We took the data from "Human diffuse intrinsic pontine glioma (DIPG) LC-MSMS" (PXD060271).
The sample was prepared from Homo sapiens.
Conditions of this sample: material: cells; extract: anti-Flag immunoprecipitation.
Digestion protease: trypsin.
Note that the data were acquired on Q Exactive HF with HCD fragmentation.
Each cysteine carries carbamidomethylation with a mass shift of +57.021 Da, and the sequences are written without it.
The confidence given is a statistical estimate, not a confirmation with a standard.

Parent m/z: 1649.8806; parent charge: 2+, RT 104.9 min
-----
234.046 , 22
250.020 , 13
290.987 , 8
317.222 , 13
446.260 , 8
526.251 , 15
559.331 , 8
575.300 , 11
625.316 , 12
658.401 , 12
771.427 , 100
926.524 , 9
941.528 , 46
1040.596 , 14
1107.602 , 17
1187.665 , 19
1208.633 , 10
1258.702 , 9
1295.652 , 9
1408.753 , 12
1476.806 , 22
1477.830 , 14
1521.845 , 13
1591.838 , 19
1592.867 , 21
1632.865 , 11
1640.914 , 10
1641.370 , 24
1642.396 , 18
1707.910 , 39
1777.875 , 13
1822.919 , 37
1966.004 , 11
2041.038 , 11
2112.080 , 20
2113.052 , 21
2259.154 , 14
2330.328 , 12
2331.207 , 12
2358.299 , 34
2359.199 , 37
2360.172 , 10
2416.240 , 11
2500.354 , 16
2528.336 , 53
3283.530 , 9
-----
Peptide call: RAFALVSQAYTSIIADDFAAFVGLPVEEAVK (99%)
Modifications: none
Formula: C153H236N36O45
Theoretical neutral mass: 3297.7285 Da
Precursor error: +5.5 ppm
Cleavages seen: 18 of 30
Protein match: COP9 signalosome complex subunit 8 (COPS8, Q99627)
Protein positions: 116-146
Precursor neutral mass: 3297.747 Da
Residues whose order the peaks leave open: R1-L5, S7-Y10, F18-A19, G23-L24, P25-V26, A29-K31
Explained peaks:
- 317.22: y3
- 446.26: y4
- 526.25: int. PVEEA
- 559.33: b5
- 575.30: y5
- 625.32: int. PVEEAV
- 658.40: b6
- 771.43: y7
- 926.52: b9-H2O
- 941.53: y9
- 1040.60: y10
- 1107.60: b10
- 1187.67: y11
- 1208.63: b11
- 1258.70: y12
- 1295.65: b12
- 1408.75: b13
- 1476.81: y14
- 1521.85: b14
- 1591.84: y15
- 1592.87: b15
- 1641.37: precursor-NH3++
- 1707.91: b16
- 1777.88: y17
- 1822.92: b17
- 2041.04: b19
- 2112.08: b20
- 2259.15: b21
- 2528.34: b24